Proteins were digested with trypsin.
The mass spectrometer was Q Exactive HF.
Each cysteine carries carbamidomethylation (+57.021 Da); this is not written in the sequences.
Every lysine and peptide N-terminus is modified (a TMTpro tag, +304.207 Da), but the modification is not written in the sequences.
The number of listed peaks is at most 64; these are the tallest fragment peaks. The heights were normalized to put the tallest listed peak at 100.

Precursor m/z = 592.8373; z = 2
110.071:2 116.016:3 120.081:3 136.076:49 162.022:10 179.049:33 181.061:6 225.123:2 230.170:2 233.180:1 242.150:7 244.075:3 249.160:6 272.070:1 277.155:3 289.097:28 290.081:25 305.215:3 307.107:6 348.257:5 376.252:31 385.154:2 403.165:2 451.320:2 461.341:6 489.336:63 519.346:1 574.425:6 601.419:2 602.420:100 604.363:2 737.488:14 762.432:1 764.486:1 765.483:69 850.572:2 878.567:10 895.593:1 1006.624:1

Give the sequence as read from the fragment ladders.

At charge 2+, a precursor m/z of 592.8373 gives a neutral mass of 1183.660 Da.

From the N-terminus, the b series, with one proton (1.007) as its origin:
b1 376.252: +375.245 = A with the terminal +304.21
b2 489.336: +113.084 = L/I
b3 602.420: +113.084 = L/I
b4 765.483: +163.063 = Y
b5 878.567: +113.084 = L/I
b6 1006.624: +128.057 = Q
Taking water and the last b ion from MH+ leaves 160.03 = C(+57.02)

matched_peptide = AIIYLQC; calculated_mass = 1183.660 Da. Caveat: nothing in these steps tells L from I.

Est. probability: 99%
Peak identities: 136.08: immonium Y; 179.05: y(1)+; 242.15: internal LQ; 249.16: internal IY-CO; 277.16: internal IY; 289.10: y(2)-H2O+; 290.08: y(2)-NH3+; 305.22: intact tag; 307.11: y(2)+; 348.26: a(1)+; 376.25: b(1)+; 403.17: y(3)-NH3+; 461.34: a(2)+; 489.34: b(2)+; 574.43: a(3)+; 602.42: b(3)+; 737.49: a(4)+; 765.48: b(4)+; 850.57: a(5)+; 878.57: b(5)+; 1006.62: b(6)+